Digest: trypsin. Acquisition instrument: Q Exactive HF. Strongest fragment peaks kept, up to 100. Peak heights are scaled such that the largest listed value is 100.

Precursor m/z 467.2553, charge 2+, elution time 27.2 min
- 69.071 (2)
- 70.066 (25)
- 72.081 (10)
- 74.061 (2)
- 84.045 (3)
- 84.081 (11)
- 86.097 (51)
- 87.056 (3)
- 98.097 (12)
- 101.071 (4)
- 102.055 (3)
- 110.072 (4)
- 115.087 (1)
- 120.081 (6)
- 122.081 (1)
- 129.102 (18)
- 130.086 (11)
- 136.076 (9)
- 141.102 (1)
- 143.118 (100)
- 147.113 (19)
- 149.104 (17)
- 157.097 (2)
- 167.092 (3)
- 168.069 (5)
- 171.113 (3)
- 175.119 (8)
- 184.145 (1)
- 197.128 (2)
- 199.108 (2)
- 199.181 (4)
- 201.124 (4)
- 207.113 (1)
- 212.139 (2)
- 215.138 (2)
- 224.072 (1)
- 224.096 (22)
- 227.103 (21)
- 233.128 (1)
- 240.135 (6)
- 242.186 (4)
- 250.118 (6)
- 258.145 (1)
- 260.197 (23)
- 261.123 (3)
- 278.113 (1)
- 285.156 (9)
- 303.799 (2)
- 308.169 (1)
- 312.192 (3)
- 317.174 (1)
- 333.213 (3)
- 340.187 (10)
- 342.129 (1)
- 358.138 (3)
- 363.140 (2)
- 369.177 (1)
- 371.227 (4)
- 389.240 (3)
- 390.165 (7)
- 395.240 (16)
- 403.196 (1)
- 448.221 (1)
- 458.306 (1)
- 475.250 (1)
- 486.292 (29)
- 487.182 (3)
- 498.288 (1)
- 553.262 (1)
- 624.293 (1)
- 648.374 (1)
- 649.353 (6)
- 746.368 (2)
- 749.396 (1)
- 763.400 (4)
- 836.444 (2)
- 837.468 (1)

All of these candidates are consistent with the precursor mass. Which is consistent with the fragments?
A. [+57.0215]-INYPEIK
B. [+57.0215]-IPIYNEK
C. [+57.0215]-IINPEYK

The answer is A. Matching the b and y ions to the spectrum gives 9 for A, 4 for B and 3 for C.

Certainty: good
Explained peaks: 70.066 is immonium P; 84.045 is immonium E-H2O; 84.081 is immonium K-NH3; 86.097 is immonium L/I; 87.056 is immonium N; 102.055 is immonium E; 129.102 is y1-H2O; 130.086 is y1-NH3; 136.076 is immonium Y; 143.118 is a1; 147.113 is y1; 171.113 is b1; 199.108 is internal PE-CO; 227.103 is internal PE; 233.128 is internal YP-CO; 242.186 is y2-H2O; 250.118 is internal NY-CO; 260.197 is y2; 261.123 is internal YP; 278.113 is internal NY; 285.156 is b2; 340.187 is internal PEI; 371.227 is y3-H2O; 389.240 is y3; 390.165 is internal YPE; 448.221 is b3; 486.292 is y4; 649.353 is y5; 746.368 is y6-NH3; 763.400 is y6